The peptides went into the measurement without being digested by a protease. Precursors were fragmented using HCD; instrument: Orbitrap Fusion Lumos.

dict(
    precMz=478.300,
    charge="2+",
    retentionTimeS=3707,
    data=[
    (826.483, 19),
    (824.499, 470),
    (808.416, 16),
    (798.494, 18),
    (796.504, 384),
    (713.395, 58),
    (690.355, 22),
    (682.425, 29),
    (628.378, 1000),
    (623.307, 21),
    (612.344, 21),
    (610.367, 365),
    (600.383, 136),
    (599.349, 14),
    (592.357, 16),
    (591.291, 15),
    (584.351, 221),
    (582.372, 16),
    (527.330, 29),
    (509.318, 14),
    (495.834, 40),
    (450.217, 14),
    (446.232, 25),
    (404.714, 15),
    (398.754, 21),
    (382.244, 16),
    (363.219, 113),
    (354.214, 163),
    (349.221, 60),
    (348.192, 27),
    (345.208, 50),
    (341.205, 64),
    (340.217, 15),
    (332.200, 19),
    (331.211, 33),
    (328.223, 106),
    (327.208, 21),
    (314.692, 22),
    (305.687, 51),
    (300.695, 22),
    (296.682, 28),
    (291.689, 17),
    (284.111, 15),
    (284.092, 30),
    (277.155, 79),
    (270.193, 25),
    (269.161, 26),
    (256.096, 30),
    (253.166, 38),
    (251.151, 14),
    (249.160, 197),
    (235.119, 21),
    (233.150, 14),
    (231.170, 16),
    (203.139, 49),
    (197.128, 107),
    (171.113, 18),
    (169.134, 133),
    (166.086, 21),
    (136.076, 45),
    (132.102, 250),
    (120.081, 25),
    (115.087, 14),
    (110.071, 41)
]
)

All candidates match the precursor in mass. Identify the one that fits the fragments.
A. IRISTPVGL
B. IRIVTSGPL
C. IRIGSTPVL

C, IRIGSTPVL. b and y ions that find a matching peak: 3 for A, 3 for B and 9 for C.

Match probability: 0.99
Peak labels:
mz,ion
132.102,y1
169.134,int(PV-CO)
171.113,int(IG)
197.128,int(PV)
231.170,y2
253.166,b2-NH3
270.193,b2
305.687,b6-H2O++
314.692,b6++
328.223,y3
354.214,b7-H2O++
363.219,b7++
509.318,b5-H2O
527.330,b5
600.383,a6
610.367,b6-H2O
628.378,b6
796.504,a8
824.499,b8